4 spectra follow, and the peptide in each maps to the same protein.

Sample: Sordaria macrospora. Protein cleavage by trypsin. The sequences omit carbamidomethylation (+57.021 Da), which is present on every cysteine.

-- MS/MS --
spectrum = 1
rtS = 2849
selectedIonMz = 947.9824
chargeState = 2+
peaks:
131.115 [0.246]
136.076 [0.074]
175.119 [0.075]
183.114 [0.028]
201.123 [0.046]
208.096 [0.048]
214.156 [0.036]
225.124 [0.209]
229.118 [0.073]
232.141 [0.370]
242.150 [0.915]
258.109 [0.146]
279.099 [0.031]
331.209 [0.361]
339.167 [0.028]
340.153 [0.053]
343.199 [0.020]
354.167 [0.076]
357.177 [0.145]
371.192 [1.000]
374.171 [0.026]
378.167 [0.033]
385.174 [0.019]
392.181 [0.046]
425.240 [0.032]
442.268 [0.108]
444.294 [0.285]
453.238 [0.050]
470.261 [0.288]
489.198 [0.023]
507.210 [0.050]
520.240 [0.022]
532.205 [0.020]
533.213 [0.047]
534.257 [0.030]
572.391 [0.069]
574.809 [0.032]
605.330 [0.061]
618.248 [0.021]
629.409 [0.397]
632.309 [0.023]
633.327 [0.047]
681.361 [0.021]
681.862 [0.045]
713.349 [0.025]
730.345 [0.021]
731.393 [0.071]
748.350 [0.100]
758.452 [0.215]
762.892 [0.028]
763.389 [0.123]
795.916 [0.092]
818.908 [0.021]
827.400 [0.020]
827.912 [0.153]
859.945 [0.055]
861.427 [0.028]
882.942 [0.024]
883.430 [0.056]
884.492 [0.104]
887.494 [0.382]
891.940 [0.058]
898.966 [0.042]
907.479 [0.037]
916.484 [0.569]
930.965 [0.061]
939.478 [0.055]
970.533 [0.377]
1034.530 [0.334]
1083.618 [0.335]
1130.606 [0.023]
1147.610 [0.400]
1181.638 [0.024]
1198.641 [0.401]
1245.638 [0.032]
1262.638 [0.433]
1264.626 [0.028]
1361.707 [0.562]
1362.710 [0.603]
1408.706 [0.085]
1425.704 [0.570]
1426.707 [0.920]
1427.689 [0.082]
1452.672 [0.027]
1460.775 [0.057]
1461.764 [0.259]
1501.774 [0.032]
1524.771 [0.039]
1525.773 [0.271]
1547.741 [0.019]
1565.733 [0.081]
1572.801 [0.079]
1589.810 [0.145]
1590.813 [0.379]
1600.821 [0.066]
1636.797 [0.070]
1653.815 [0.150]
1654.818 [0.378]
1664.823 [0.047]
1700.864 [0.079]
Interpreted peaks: 371.192 is b3, 1426.707 is y12 13C, 242.150 is b2, 1362.710 is y12-CH4SO 13C, 1425.704 is y12, 1361.707 is y12-CH4SO, 1262.638 is y11, 1198.641 is y11-CH4SO, 1147.610 is y10, 629.409 is y6, 887.494 is y8, 970.533 is y9-CH4SO, 232.141 is y2, 331.209 is y3, 1083.618 is y10-CH4SO, 1034.530 is y9, 470.261 is b4, 444.294 is y4, 758.452 is y7, 225.124 is b2-NH3, 1653.815 is y14, 258.109 is int. QE, 357.177 is int. QEV, 1589.810 is y14-CH4SO, 442.268 is a4, 748.350 is b6, 354.167 is b3-NH3, 175.119 is y1, 136.076 is imm. Y, 229.118 is int. EV, 1636.797 is y14-NH3, 572.391 is y5, 605.330 is a5, 1460.775 is y13-CH4SO, 453.238 is b4-NH3, 507.210 is int. EVYD, 633.327 is b5, 392.181 is int. EVY, 201.123 is int. EV-CO, 1524.771 is y13, 214.156 is a2, 378.167 is int. VYD, 279.099 is int. YD, 339.167 is int. QEV-H2O, 762.892 is y13(2+), 861.427 is b7, 374.171 is int. EVY-H2O, 713.349 is y12(2+), 520.240 is int. QEVY, 681.361 is y12-CH4SO(2+), 730.345 is b6-H2O, 343.199 is a3, 1547.741 is b13-NH3
Candidate: LQEVYDLM[Oxidation]EEGKIVGR [almost certain]

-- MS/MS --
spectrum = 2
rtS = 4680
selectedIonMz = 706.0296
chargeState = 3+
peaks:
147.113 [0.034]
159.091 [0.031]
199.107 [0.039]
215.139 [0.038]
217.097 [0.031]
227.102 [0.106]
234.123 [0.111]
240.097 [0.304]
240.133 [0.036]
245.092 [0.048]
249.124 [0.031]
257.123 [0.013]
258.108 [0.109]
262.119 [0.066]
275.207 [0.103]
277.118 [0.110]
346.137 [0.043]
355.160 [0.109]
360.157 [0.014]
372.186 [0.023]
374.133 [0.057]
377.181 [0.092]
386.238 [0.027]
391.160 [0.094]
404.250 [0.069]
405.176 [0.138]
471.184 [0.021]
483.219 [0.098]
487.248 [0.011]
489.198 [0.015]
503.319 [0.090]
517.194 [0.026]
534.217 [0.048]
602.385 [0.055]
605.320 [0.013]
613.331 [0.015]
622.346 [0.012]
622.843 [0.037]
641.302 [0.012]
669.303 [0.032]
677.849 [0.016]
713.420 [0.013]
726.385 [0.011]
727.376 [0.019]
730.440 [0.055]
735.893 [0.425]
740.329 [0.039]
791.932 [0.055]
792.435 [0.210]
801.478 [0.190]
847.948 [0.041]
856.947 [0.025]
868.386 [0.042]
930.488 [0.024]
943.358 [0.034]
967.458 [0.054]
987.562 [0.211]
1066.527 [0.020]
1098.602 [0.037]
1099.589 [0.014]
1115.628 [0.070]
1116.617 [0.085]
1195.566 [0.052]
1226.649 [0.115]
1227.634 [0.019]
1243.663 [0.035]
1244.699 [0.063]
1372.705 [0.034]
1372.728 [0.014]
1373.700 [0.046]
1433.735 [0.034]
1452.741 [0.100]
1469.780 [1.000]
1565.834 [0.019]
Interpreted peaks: 1469.780 is y12, 240.097 is b2-H2O, 987.562 is y8, 801.478 is y7, 405.176 is b3, 1226.649 is y10-NH3, 234.123 is int. NF-CO, 277.118 is int. FE, 355.160 is int. PEQ, 258.108 is b2, 227.102 is int. PE, 275.207 is y2, 1452.741 is y12-NH3, 483.219 is int. PEQQ, 391.160 is int. NFE, 377.181 is a3, 503.319 is y4, 1115.628 is y9, 404.250 is y3, 262.119 is int. NF, 602.385 is y5, 730.440 is y6, 791.932 is y13(2+), 534.217 is b4, 847.948 is y14-NH3(2+), 199.107 is int. PE-CO, 1098.602 is y9-NH3, 1243.663 is y10, 147.113 is y1, 669.303 is int. PEQQW, 159.091 is imm. W, 249.124 is int. FE-CO, 386.238 is y3-H2O, 517.194 is b4-NH3, 1565.834 is y13-NH3, 677.849 is y11-H2O(2+), 613.331 is y10-H2O(2+), 1372.728 is y11, 713.420 is y6-NH3, 257.123 is int. QQ, 622.346 is y10(2+), 726.385 is y12-H2O(2+)
Candidate: [Acetyl]-TNFEIPEQQWAQVVEKK [almost certain]

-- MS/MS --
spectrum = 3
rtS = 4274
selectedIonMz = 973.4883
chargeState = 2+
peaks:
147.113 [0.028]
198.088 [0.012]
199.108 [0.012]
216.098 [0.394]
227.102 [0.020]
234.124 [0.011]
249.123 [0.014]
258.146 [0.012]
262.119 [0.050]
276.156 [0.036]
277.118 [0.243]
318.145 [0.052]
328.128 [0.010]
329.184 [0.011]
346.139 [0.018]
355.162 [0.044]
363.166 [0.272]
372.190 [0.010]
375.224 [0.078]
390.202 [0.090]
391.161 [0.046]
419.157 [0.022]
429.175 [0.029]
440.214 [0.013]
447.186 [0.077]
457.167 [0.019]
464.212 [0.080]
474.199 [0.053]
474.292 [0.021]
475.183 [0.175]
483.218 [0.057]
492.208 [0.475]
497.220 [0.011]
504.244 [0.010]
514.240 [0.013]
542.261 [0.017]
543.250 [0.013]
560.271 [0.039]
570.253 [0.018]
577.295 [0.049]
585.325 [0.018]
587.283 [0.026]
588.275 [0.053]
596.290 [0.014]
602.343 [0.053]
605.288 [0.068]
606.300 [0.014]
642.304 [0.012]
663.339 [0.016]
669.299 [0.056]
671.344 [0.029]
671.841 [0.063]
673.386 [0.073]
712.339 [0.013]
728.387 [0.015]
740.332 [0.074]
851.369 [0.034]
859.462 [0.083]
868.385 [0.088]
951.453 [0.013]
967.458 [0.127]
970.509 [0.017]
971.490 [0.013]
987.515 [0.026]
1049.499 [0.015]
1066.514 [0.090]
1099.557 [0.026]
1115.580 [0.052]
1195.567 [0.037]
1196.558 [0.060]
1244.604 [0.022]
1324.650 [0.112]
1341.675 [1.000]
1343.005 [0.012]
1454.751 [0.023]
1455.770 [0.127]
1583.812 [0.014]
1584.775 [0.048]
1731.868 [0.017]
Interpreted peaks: 1341.675 is y11, 492.208 is b4, 216.098 is b2, 363.166 is b3, 277.118 is int. FE, 475.183 is b4-NH3, 1324.650 is y11-NH3, 390.202 is int. FEI, 859.462 is y7, 464.212 is a4, 375.224 is y3, 740.332 is int. PEQQWA, 673.386 is y6, 605.288 is b5, 483.218 is int. PEQQ, 669.299 is int. PEQQW, 474.199 is b4-H2O, 602.343 is y5, 588.275 is b5-NH3, 1115.580 is y9, 262.119 is int. NF, 577.295 is a5, 391.161 is int. NFE, 355.162 is int. PEQ, 276.156 is y2, 671.344 is y11(2+), 147.113 is y1, 587.283 is b5-H2O, 987.515 is y8, 1454.751 is y12, 1244.604 is y10, 474.292 is y4, 227.102 is int. PE, 585.325 is y5-NH3, 346.139 is b3-NH3, 970.509 is y8-NH3, 1583.812 is y13, 249.123 is int. FE-CO, 514.240 is int. QQWA, 258.146 is y2-H2O, 198.088 is b2-H2O, 199.108 is int. PE-CO, 234.124 is int. NF-CO, 504.244 is int. NFEI, 372.190 is int. FEI-H2O
Candidate: TNFEIPEQQWAQVVEK [almost certain]

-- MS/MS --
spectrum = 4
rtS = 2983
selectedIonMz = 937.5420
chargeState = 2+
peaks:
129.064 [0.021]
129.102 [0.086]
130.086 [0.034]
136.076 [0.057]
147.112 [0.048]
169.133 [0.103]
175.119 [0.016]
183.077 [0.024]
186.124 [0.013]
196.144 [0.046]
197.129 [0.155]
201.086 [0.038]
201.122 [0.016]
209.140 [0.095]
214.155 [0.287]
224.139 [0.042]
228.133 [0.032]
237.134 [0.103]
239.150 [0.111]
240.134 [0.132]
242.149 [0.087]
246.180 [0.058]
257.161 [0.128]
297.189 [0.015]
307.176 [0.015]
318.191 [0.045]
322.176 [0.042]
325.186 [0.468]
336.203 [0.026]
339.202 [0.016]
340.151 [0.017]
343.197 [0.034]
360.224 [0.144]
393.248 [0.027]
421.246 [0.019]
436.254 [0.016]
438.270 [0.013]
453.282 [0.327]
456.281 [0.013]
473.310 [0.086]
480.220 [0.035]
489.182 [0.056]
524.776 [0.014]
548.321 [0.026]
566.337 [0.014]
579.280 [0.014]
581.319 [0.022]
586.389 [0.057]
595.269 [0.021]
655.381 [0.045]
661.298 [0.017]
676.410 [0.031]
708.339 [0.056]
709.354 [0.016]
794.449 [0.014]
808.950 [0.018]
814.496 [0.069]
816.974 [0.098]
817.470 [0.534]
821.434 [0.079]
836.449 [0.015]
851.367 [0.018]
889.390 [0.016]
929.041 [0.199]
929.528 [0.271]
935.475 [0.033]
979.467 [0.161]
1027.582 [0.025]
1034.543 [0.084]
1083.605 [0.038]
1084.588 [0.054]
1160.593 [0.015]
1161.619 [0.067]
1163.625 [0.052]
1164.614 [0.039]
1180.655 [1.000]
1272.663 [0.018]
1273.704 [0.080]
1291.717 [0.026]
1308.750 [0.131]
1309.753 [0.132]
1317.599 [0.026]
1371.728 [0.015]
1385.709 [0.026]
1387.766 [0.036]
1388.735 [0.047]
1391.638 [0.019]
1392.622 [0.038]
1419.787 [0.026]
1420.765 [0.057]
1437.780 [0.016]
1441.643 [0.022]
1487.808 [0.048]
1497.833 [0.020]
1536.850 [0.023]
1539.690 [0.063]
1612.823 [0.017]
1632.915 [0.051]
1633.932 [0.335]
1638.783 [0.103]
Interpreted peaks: 1180.655 is y11, 325.186 is int. PVQ, 453.282 is int. PVQK, 214.155 is a2, 929.528 is y8, 360.224 is y3, 1309.753 is y12 13C, 1308.750 is y12, 816.974 is y15(2+), 242.149 is b2, 129.102 is y1-H2O, 473.310 is y4, 814.496 is y7, 246.180 is y2, 586.389 is y5, 1163.625 is y11-NH3, 1632.915 is y15, 147.112 is y1, 322.176 is b3-NH3, 224.139 is b2-H2O, 1083.605 is y10, 130.086 is y1-NH3, 343.197 is y3-NH3, 676.410 is b6-H2O, 1419.787 is y13-NH3, 1291.717 is y12-NH3, 548.321 is b5-H2O, 595.269 is int. PGPDEV, 1497.833 is b14-NH3, 421.246 is b4-NH3, 339.202 is b3, 566.337 is b5, 438.270 is b4, 456.281 is y4-NH3
Candidate: QIPVQKPGPDEVLINVK [almost certain]

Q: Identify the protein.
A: alcohol dehydrogenase (SMACR_02442, A0A8S8ZTK0).

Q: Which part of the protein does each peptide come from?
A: TNFEIPEQQWAQVVEK (2-17), TNFEIPEQQWAQVVEKK (2-18), QIPVQKPGPDEVLINVK (26-42), LQEVYDLMEEGKIVGR (331-346).

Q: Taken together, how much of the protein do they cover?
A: The covered part amounts to 50 of 353 residues (14%).